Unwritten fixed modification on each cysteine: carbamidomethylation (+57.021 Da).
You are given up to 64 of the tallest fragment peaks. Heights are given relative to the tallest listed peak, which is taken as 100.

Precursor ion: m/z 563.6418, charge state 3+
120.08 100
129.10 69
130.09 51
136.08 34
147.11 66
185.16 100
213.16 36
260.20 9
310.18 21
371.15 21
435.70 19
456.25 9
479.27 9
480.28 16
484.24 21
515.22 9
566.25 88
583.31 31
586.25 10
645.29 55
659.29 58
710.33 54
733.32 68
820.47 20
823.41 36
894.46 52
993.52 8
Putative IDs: {"VLPSEGIVALDN[Deamidated]GIYK": "95%"}
Modifications: deamidation on N12 | Calculated mass: 1687.9033 Da | Mass error: +0.2 ppm | Intensity explained: 58% | Bonds covered: 9 of 15 | Protein match: Acetolactate synthase (PP_1157, Q877U6) | Protein's organism: Pseudomonas putida | Precursor neutral mass: 1687.904 Da | Order taken from the database: V1-L2, P3-G6, D11-N12, G13-I14
Marked peaks:
ion	m/z
y1 +K	147.11
y2 +Y	310.18
y4 +GI	480.28
y6 +DN[Deamidated]	710.33
y7 +L	823.41
y8 +A	894.46
y9 +V	993.52
b2 +VL	213.16
b6	583.31
y1-H2O	129.10
y1-NH3	130.09
a2	185.16
int PSEG	371.15
int PSEGI	484.24
Imm-Y	136.08

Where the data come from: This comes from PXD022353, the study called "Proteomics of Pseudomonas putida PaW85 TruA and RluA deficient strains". The biological source of the sample is Pseudomonas putida KT2440. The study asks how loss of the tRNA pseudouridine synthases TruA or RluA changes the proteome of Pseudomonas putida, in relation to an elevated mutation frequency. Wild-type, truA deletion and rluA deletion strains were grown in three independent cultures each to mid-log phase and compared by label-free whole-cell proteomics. Recorded for this sample: strain: PaW85 (KT2440 isogenic); material: whole cells; genotype: wild type; medium: M9 glucose + casamino acids; time: mid-log phase. The proteins underwent trypsin digestion. Spectra were acquired on LTQ Orbitrap XL.